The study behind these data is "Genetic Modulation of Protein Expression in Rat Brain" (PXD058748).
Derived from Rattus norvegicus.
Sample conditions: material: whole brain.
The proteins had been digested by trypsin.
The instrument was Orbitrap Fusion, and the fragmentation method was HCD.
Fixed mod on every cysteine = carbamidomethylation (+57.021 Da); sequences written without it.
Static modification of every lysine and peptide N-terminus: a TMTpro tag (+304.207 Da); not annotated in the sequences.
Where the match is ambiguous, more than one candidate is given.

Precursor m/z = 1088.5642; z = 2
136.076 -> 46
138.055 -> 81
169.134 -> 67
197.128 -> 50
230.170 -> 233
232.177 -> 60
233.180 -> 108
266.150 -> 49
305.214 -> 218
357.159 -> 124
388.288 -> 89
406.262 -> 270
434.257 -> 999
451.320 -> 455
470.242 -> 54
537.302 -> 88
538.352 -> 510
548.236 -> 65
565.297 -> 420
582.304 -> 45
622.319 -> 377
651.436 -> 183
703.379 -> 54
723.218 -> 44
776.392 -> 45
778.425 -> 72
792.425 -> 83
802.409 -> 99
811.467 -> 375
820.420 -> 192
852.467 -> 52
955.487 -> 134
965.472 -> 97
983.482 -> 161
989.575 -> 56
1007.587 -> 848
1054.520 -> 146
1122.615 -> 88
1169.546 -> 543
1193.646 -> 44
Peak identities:
136.076 Imm-Y
169.134 PV-CO internal
197.128 PV internal
305.214 intact tag
357.159 PVC internal
406.262 a1
434.257 b1
451.320 y1
470.242 PVCL internal
537.302 a2
538.352 y2
548.236 PTYAD internal
565.297 b2
622.319 b3
651.436 y3
792.425 a5
802.409 b5-H2O
811.467 y4
820.420 b5
955.487 a6
965.472 b6-H2O
983.482 b6
989.575 y6-H2O
1007.587 y6
1054.520 b7
1122.615 y7
1169.546 b8
1193.646 y8
Possible identities: {"EMGPTYADPVCLSK": 0.99}
Mods: only the fixed ones; Precursor mass error: -2.9 ppm; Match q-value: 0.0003; Protein's organism: Rattus norvegicus; Neutral mass: 2175.114 Da